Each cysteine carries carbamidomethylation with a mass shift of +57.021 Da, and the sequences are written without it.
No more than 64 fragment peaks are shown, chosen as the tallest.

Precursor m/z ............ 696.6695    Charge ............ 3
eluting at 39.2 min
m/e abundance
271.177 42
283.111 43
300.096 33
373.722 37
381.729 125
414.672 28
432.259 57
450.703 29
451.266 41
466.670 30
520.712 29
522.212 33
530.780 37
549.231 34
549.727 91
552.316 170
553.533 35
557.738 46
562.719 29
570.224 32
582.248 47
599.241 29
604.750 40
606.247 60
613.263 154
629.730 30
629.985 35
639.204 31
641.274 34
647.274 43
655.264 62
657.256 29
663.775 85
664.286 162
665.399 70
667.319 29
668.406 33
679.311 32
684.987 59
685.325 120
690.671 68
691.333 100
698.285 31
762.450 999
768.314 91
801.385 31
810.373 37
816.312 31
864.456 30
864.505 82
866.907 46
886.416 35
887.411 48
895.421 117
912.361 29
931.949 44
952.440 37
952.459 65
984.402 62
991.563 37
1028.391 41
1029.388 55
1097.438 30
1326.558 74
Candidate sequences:
* ANIGDCHASGNQTPLTYIR	99%
Theoretical neutral mass: 2086.9854 Da; Error: +0.6 ppm; Share of listed intensity explained: 55%; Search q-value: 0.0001
Identified fragments: 271.177 -> a(3); 381.729 -> y(6)^2; 432.259 -> y(7)^2; 451.266 -> y(3); 549.231 -> b(11)^2; 552.316 -> y(4); 604.750 -> b(12)-NH3^2; 613.263 -> b(12)^2; 655.264 -> b(13)-NH3^2; 663.775 -> b(13)^2; 665.399 -> y(5); 690.671 -> precursor-H2O^3; 762.450 -> y(6); 768.314 -> b(7); 810.373 -> b(16)-H2O^2; 866.907 -> y(15)^2; 886.416 -> y(16)-H2O^2; 895.421 -> y(16)^2; 991.563 -> y(8); 1097.438 -> b(11); 1326.558 -> b(13)

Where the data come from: Taxonomy: Adineta vaga. Recorded for this sample: material: whole animal soluble protein extract. Proteolytic enzyme: trypsin. MS used: timsTOF Pro.